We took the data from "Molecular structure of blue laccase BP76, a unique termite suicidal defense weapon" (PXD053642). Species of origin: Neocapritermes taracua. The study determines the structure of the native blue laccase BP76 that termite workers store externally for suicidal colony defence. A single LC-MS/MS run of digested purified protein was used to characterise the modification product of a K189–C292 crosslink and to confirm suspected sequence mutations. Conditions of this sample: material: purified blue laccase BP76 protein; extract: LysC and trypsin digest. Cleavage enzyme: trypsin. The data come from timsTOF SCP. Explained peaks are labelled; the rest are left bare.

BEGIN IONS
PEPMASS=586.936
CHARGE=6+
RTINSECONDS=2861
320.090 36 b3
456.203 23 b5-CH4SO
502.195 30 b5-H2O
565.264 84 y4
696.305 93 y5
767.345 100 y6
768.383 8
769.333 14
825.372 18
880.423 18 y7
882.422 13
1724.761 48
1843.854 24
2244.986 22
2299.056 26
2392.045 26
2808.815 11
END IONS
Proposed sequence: M[+15.9949]GDVTPASDLHHPFHLHGYDFFVIAMDQFR (tentative, 60%)
Precursor neutral mass: 3515.572 Da